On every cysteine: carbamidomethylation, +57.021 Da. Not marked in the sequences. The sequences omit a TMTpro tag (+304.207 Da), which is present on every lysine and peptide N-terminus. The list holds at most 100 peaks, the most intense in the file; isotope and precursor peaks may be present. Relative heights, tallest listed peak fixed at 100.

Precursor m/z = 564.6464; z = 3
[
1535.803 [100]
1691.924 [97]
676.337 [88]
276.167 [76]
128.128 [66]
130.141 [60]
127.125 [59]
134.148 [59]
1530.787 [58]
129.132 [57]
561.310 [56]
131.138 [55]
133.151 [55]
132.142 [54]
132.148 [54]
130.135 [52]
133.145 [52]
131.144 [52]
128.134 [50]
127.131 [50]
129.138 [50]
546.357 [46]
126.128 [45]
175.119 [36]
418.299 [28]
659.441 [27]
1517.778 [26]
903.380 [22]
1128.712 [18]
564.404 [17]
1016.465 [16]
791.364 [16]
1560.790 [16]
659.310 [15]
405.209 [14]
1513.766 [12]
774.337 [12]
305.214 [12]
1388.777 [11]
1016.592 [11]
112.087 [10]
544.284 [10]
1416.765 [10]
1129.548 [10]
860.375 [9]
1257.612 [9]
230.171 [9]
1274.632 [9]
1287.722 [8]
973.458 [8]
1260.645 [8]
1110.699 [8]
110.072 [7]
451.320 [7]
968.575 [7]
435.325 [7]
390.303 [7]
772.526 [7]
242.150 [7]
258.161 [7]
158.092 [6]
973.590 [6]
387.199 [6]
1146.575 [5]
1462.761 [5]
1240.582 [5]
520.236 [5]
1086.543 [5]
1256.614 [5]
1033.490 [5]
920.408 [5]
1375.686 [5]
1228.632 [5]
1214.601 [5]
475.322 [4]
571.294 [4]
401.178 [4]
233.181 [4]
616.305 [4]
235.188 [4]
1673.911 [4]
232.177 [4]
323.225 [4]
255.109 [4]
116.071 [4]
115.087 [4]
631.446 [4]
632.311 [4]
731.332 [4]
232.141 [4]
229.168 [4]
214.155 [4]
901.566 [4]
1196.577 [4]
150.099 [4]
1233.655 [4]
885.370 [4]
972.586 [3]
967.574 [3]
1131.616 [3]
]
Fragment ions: immonium R-NH3 at 112.087 | reporter ion at 126.128 | reporter ion at 127.125 | reporter ion at 127.131 | reporter ion at 128.128 | reporter ion at 128.134 | reporter ion at 129.132 | reporter ion at 129.138 | reporter ion at 130.135 | reporter ion at 130.141 | reporter ion at 131.138 | reporter ion at 131.144 | reporter ion at 132.142 | reporter ion at 132.148 | reporter ion at 133.145 | reporter ion at 133.151 | reporter ion at 134.148 | y1-NH3 at 158.092 | y1 at 175.119 | internal QL-CO at 214.155 | internal QL at 242.150 | y2 at 276.167 | tag ion at 305.214 | y3-H2O at 387.199 | a1 at 390.303 | internal DRE at 401.178 | y3 at 405.209 | b1 at 418.299 | y4-NH3 at 544.284 | b2 at 546.357 | y4 at 561.310 | a3 at 631.446 | y5-NH3 at 659.310 | b3 at 659.441 | y5 at 676.337 | b4 at 772.526 | y6-NH3 at 774.337 | y6 at 791.364 | b5 at 901.566 | y7-NH3 at 903.380 | y7 at 920.408 | y8-NH3 at 1016.465 | b6 at 1016.592 | y8 at 1033.490 | y9-NH3 at 1129.548 | b7 at 1131.616 | y9 at 1146.575 | y10-H2O at 1256.614 | y10-NH3 at 1257.612 | y10 at 1274.632 | b8 at 1287.722 | a9 at 1388.777 | b9 at 1416.765 | p at 1691.924
Best hit: LQLLEDDRETR (confidence 0.99)
Molecular formula: C65[13C]7H123N19[15N]2O25; Mass error: -0.0 ppm; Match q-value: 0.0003; From protein: Poly [ADP-ribose] polymerase (PARP1, A0A9F3W0T2); Location: 284-294; Measured neutral mass: 1690.917 Da

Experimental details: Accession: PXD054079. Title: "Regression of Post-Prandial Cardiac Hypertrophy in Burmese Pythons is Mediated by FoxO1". The analysed material came from Python bivittatus. Proteins were cut into peptides with trypsin. The data come from Q Exactive HF-X. Fragment m/z values are singly charged equivalents where a charge could be assigned, and as recorded otherwise.